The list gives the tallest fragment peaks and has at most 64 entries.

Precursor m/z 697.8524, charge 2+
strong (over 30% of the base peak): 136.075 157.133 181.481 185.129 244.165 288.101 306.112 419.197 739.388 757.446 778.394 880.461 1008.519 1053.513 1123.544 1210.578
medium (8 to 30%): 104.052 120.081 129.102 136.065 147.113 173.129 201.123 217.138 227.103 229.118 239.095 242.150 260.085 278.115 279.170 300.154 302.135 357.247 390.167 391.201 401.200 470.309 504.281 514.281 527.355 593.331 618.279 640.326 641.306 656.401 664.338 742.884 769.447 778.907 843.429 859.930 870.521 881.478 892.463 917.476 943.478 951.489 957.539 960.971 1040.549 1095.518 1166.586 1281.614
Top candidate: LASDGATWADIFK, probability 0.99
Modifications: none; Calculated monoisotopic mass: 1393.6878 Da; Mass error: +1.8 ppm; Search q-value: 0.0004; Organism: Homo sapiens; Order taken from the database: T7-W8, A9-F12
Annotated peaks: 244.165 = a3, 1210.578 = y11, 157.133 = a2, 185.129 = b2, 880.461 = y7, 1008.519 = y9, 1123.544 = y10, 147.113 = y1, 120.081 = imm(F), 129.102 = y1-H2O, 1281.614 = y12, 593.331 = y5, 951.489 = y8, 300.154 = int ADI, 504.281 = y4-H2O, 641.306 = y12 2+
Likely co-fragmented peptide: IQFHNVKPEYLDAYNSLTEAVLPK, 4+, precursor 698.12. Ions: 242.150 = b2, 527.355 = y5, 640.326 = b5, 656.401 = y6, 739.388 = b6, 757.446 = y7

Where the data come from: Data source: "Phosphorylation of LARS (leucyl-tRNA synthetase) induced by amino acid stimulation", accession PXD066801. Species: Homo sapiens. HEK293T cells transfected with FLAG-LARS; RIPA lysis, anti-FLAG resin pull-down, SDS-PAGE, in-gel trypsin digestion of LARS band, graphite desalting; label-free LC-MS/MS on Orbitrap Eclipse. Sample details: strain: HEK293T; material: cells; genotype: overexpression of FLAG-tagged LARS; extract: anti-FLAG affinity purification, in-gel digest of LARS band. Cleavage enzyme: trypsin. Spectrometer: Orbitrap Eclipse.